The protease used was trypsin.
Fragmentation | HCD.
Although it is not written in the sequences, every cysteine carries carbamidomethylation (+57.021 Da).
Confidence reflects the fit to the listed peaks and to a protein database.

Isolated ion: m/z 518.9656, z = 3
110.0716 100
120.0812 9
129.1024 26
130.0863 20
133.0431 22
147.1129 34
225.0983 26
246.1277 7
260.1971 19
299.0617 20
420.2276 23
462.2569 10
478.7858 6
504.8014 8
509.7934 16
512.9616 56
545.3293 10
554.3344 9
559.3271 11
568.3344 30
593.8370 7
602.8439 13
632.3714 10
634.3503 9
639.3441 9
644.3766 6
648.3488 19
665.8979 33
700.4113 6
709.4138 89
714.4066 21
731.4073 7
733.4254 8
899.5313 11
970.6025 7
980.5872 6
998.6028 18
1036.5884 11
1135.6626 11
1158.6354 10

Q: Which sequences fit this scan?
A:
1) HSGTLRGITLVCLK - high, 99%

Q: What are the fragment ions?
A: 110.0716 (immonium H); 709.4138 (y13++); 512.9616 (p-H2O+++); 147.1129 (y1); 665.8979 (y12++); 568.3344 (b11++); 129.1024 (y1-H2O); 225.0983 (b2); 420.2276 (y3); 133.0431 (immonium C(cam)); 130.0863 (y1-NH3); 260.1971 (y2); 648.3488 (b12++); 509.7934 (b10-H2O++); 1135.6626 (b11); 1036.5884 (b10); 559.3271 (b11-H2O++); 462.2569 (b9++); 639.3441 (b12-H2O++); 733.4254 (y6); 700.4113 (y13-H2O++)